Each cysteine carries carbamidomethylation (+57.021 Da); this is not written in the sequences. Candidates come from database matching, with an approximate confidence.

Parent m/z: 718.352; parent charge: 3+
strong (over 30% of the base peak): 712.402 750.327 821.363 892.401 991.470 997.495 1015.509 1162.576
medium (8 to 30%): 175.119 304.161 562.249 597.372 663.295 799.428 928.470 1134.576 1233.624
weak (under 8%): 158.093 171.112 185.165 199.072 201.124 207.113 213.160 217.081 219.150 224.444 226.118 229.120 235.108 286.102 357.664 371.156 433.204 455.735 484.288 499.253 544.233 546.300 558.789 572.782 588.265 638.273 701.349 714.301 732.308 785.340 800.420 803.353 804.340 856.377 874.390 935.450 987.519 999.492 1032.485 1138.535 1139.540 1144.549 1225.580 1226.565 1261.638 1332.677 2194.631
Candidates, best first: {"VRDLLDSESFVAASTEEER": "confident, 98%"}
Modifications: none
Formula: C90H145N25O36
Monoisotopic mass: 2152.0284 Da
Backbone bonds with an ion: 15 of 18
Neutral mass: 2152.034 Da
Marked peaks: 892.401 = y8 | 821.363 = y7 | 750.327 = y6 | 1162.576 = b10 | 997.495 = b9-H2O | 1015.509 = b9 | 712.402 = b6 | 991.470 = y9 | 663.295 = y5 | 928.470 = b8 | 1134.576 = a10 | 175.119 = y1 | 304.161 = y2 | 562.249 = y4 | 597.372 = b5 | 799.428 = b7 | 499.253 = b9-H2O++ | 433.204 = y3 | 1139.540 = y10 isotope | 1138.535 = y10 | 874.390 = y8-H2O | 1261.638 = b11 | 207.113 = int SF-CO | 803.353 = y7-H2O | 1332.677 = b12 | 235.108 = int SF | 455.735 = b8-H2O++ | 199.072 = int SE-H2O | 158.093 = y1-NH3 | 804.340 = y7-NH3 | 484.288 = b4 | 171.112 = int VA | 1225.580 = y11 | 572.782 = b10-H2O++ | 229.120 = int DL | 217.081 = int SE | 201.124 = int DL-CO | 544.233 = y4-H2O

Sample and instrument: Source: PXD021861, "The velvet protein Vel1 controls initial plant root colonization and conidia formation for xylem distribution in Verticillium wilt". The sample comes from Verticillium dahliae JR2. The sample: strain: JR2; material: vegetative mycelium; medium: potato dextrose medium; time: 72 h growth; extract: GFP-Trap affinity pull-down eluate. Protein cleavage by trypsin. The mass spectrometer used was Q Exactive HF, with HCD as the fragmentation method.